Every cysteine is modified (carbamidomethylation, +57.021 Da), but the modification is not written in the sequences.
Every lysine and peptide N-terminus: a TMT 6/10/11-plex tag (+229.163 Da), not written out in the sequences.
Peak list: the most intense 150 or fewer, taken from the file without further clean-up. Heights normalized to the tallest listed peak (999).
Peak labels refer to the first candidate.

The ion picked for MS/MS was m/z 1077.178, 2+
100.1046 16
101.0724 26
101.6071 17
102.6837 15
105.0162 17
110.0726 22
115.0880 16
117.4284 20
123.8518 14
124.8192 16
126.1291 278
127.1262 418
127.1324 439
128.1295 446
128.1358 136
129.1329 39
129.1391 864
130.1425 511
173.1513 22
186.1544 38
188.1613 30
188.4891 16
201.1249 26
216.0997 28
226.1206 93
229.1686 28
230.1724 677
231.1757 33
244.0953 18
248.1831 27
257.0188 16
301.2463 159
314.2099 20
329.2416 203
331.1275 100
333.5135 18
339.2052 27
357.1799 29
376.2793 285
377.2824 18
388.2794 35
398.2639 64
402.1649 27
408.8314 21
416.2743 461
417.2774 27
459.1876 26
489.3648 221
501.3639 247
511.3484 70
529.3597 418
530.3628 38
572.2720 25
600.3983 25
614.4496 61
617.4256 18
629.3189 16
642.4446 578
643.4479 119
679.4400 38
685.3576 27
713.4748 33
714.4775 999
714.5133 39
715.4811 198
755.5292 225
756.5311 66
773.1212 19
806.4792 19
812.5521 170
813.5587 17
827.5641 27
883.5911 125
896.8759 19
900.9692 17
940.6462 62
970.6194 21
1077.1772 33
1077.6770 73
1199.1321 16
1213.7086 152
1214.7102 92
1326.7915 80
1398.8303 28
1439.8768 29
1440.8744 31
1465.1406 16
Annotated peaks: 101.07 is imm Q; 126.13 is tag reporter; 127.13 is tag reporter; 127.13 is tag reporter; 128.13 is tag reporter; 128.14 is tag reporter; 129.13 is tag reporter; 129.14 is tag reporter; 130.14 is tag reporter; 201.12 is internal-SI; 216.10 is internal-SQ; 226.12 is internal-PQ; 230.17 is whole tag; 231.18 is whole tag iso1; 244.10 is internal-QD; 301.25 is a1; 314.21 is internal-SIL; 329.24 is b1; 331.13 is internal-SQD; 339.21 is internal-IPQ; 357.18 is internal-QDL; 376.28 is y1; 377.28 is y1 iso1; 388.28 is a2; 398.26 is b2-H2O; 402.16 is internal-ASQD; 416.27 is b2; 417.28 is b2 iso1; 489.36 is y2; 501.36 is a3; 511.35 is b3-H2O; 529.36 is b3; 530.36 is b3 iso1; 600.40 is y3-NH3; 614.45 is a4; 617.43 is y3; 642.44 is b4; 643.45 is b4 iso1; 714.48 is y4; 715.48 is y4 iso1; 755.53 is b5; 756.53 is b5 iso1; 812.55 is b6; 813.56 is b6 iso1; 827.56 is y5; 883.59 is b7; 940.65 is y6; 970.62 is b8; 1077.18 is prec++; 1077.68 is prec++ iso1; 1213.71 is b10; 1214.71 is b10 iso1; 1326.79 is b11; 1398.83 is y11; 1439.88 is b12; 1440.87 is b12 iso1
Match: VSILIGASQDLIPQLK (prob. 90%)
Share of listed intensity explained: 93%
Backbone bonds with an ion: 14 of 15
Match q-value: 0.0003
Precursor neutral mass: 2152.341 Da
Residues whose order the peaks leave open: Q9-D10

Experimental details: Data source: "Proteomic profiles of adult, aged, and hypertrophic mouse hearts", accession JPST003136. Organism of origin: Mus musculus. The sample: strain: C57BL/6J; material: heart left ventricle. Enzymatic digestion was performed using trypsin. Fragmentation: HCD; instrument: Q Exactive.